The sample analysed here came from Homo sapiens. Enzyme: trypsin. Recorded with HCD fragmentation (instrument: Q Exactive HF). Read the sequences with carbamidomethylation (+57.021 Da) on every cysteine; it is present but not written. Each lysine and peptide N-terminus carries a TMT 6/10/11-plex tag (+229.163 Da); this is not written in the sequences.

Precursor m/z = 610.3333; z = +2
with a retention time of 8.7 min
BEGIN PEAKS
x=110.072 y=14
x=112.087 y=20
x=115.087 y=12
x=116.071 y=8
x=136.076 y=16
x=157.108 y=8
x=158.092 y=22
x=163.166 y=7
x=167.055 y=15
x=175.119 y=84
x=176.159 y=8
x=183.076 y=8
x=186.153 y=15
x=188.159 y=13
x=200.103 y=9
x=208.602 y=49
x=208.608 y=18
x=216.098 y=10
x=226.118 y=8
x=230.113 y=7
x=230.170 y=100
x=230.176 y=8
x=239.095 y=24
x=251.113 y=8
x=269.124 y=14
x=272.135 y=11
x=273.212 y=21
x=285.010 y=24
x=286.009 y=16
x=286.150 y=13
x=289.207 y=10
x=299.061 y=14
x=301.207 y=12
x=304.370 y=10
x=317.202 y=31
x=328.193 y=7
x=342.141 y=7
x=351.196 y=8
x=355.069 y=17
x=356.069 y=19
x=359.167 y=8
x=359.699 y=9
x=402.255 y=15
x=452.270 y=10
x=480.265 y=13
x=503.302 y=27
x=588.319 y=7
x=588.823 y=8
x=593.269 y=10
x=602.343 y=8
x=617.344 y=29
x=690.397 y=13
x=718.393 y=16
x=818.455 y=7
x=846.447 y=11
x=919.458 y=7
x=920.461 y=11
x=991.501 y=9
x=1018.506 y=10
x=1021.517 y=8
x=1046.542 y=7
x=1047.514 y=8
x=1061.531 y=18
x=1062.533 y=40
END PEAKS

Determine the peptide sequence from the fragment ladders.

The precursor ion (m/z 610.3333, charge 2+) has a neutral mass of 1218.652 Da.

Beginning at a proton (1.007), read the b ions from the N-terminus:
b1 301.207: +300.200 = A with the terminal +229.16
b2 402.255: +101.048 = T
b3 503.302: +101.047 = T
b4 617.344: +114.042 = N
b5 718.393: +101.049 = T
b6 846.447: +128.054 = Q
Difference between MH+ less water and the last b ion: 355.20 = a stretch that the mass alone does not identify

That gives ATTNTQ[355.20 Da]; these steps do not settle the rest.

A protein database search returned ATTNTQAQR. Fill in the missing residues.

AQR accounts for the 355.20 gap (calc. 355.197).
Whole peptide: calculated 1218.652 Da, measured 1218.652.

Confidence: near certain
Peak identities:
R-NH3 immonium 112.087
y1-H2O 157.108
y1-NH3 158.092
y1 175.119
intact tag 230.170
a1 273.212
y2-NH3 286.150
b1 301.207
b2 402.255
b3 503.302
b4 617.344
a5 690.397
b5 718.393
a6 818.455
b6 846.447
y8 919.458